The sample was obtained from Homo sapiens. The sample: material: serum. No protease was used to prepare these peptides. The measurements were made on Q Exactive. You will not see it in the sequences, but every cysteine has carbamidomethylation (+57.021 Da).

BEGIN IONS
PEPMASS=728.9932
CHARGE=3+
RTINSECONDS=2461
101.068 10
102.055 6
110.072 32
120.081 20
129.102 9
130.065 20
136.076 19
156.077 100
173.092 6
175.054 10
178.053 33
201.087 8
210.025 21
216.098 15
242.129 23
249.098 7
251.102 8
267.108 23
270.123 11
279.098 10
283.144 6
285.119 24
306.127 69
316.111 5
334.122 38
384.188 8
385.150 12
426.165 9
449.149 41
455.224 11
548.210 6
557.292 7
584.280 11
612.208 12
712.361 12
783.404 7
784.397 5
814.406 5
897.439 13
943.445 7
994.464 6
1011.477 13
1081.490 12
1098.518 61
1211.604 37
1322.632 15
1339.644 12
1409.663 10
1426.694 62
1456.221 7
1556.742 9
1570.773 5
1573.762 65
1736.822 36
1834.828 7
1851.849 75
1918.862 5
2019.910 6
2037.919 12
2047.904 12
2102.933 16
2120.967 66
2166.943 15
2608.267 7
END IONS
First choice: M[+15.9949]WDYFSQLSNNAKEAVEH
Confidence in the match: 99%
Calculated mass: 2183.9582 Da
Precursor error: -0.2 ppm
Explained intensity: 76%
Bond coverage: 16 of 17
Protein match: Apolipoprotein A-IV (APOA4, P06727)
Location: 31-48
Protein's organism: Homo sapiens
Matched peaks: 156.077 y1+, 285.119 y2+, 384.188 y3+, 455.224 y4+, 712.361 y6+, 783.404 y7+, 897.439 y8+, 1011.477 y9+, 1098.518 y10+, 1211.604 y11+, 1339.644 y12+, 1426.694 y13+, 1573.762 y14+, 1736.822 y15+, 1851.849 y16+, 2037.919 y17+, 334.122 b2+, 449.149 b3+, 612.208 b4+, 267.108 y2-H2O+, 994.464 y9-NH3+, 1081.490 y10-NH3+, 1322.632 y12-NH3+, 1409.663 y13-NH3+, 1556.742 y14-NH3+, 1834.828 y16-NH3+, 2019.910 y17-H2O+, 270.123 b2-CH4SO+, 316.111 b2-H2O+, 385.150 b3-CH4SO+, 548.210 b4-CH4SO+, 306.127 a2+, 173.092 int. EA-CO, 201.087 int. EA, 216.098 int. SQ, 251.102 int. DY-CO, 279.098 int. DY, 426.165 int. DYF, 102.055 imm(E), 110.072 imm(H), 120.081 imm(F), 136.076 imm(Y)